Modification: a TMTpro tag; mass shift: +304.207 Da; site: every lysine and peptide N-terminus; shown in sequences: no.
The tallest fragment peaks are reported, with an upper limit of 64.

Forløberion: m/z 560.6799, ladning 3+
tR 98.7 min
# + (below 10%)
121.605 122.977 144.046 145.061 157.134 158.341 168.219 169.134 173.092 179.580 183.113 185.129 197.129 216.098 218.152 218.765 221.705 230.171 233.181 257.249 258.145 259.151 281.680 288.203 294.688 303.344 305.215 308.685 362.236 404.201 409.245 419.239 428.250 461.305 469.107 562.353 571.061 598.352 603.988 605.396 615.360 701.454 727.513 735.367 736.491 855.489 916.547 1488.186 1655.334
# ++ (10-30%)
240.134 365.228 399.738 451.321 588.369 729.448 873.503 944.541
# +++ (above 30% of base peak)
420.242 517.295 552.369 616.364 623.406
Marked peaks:
SG internal: 145.061
AI-CO internal: 157.134
PV-CO internal: 169.134
AT internal: 173.092
AI internal: 185.129
PV internal: 197.129
SGA internal: 216.098
LSG-H2O internal: 240.134
LSG internal: 258.145
intact tag: 305.215
b1: 420.242
y1: 451.321
b2: 517.295
y2: 552.369
a3: 588.369
b3-H2O: 598.352
y3-H2O: 605.396
b3: 616.364
y3: 623.406
a4: 701.454
b4: 729.448
y4: 736.491
b6-H2O: 855.489
b6: 873.503
a7: 916.547
b7: 944.541
Matches:
#1 DPVLSGAIATK - secure, 99%
Calculated mass: 1679.0115 Da; Error: +3.8 ppm; Share of listed intensity explained: 78%; Backbone bonds with an ion: 9 of 10; From protein: Choline/ethanolamine kinase (Chkb, O54783); Location: 160-170; Protein's organism: Rattus norvegicus; Measured neutral mass: 1679.018 Da; Order taken from the database: S5-G6

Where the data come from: Derived from Rattus norvegicus. The proteins were cleaved with trypsin. MS/MS on Orbitrap Fusion, fragmentation by HCD.